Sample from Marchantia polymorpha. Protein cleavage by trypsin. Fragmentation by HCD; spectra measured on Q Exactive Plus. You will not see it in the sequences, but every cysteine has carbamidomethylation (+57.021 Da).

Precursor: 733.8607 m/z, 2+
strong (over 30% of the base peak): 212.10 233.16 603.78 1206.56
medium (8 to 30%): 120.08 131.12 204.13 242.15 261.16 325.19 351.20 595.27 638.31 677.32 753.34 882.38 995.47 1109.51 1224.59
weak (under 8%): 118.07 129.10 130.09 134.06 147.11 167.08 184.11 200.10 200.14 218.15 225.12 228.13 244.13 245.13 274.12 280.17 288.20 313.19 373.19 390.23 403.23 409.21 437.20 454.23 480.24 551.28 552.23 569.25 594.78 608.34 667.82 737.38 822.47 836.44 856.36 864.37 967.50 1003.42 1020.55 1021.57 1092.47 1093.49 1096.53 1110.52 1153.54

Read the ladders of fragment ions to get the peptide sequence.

The precursor, m/z 733.8607 with charge state 2+, has neutral mass 1465.707 Da.

The y ions, taken from the C-terminus, build up from water plus a proton (19.018):
y1 147.11: +128.09 = K
y2 204.13: +57.02 = G
y3 351.20: +147.07 = F
y4 480.24: +129.04 = E
y5 551.28: +71.04 = A
y6 638.31: +87.03 = S
y7 753.34: +115.03 = D
y8 882.38: +129.04 = E
y9 995.47: +113.09 = L/I
y10 1109.51: +114.04 = N
y11 1206.56: +97.05 = P
Intact peptide (MH+) less the final y ion: 260.15 = a gap, perhaps F + L/I

These steps get as far as <260.15>PNLEDSAEFGK, leaving the gaps open. L stands for leucine or isoleucine, which have the same mass.

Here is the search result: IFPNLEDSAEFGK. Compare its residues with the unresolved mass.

IF weighs 260.152, for the gap of 260.15.
Peptide mass: 1465.709 Da (calculated).

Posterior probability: 99%
Peaks accounted for: y1 = 147.11 | y2 = 204.13 | y3 = 351.20 | y4 = 480.24 | y5 = 551.28 | y6 = 638.31 | y7 = 753.34 | y8 = 882.38 | y9 = 995.47 | y10 = 1109.51 | y11 = 1206.56 | y11(2+) = 603.78 | y12(2+) = 677.32 | b2 = 261.16 | y1-H2O = 129.10 | y1-NH3 = 130.09 | y8-H2O = 864.37 | y11-H2O(2+) = 594.78 | y11-NH3(2+) = 595.27 | a2 = 233.16 | internal-PN-CO = 184.11 | internal-NL-CO = 200.14 | internal-PN = 212.10 | internal-NL = 228.13 | internal-FP = 245.13 | internal-PNL = 325.19 | internal-PNLE = 454.23 | internal-PNLED = 569.25 | immonium F = 120.08